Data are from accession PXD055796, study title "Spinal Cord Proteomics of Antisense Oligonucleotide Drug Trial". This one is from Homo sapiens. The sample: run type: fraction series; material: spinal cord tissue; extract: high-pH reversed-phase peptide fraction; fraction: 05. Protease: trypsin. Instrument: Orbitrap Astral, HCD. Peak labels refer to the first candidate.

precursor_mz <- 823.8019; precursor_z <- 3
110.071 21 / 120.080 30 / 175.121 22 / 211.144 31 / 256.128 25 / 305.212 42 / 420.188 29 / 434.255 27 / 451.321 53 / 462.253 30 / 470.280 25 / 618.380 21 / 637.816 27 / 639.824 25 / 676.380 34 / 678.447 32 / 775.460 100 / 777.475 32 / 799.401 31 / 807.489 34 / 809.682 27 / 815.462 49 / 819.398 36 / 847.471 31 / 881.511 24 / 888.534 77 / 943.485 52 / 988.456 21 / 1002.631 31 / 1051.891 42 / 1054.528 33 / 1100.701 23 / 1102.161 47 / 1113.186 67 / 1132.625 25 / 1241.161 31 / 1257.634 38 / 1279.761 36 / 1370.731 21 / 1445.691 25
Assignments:
  175.121 y1
  305.212 cleaved tag
  434.255 b1
  676.380 b3
  775.460 b4
  888.534 b5
  943.485 y8
  1054.528 y9-NH3
  1100.701 b7
Assignment: (tmtpro)-EELVLLVLGQQPVISQEDR
How sure: high
Share of listed intensity explained: 29%; Bonds covered: 7 of 18; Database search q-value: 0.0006; Source protein: E3 ubiquitin-protein ligase rififylin (RFFL, Q8WZ73); Residues: 127-145; Organism: Homo sapiens; Order not fixed by the main ion series: E2-L3, L6-V7, L8-Q11, P12-D18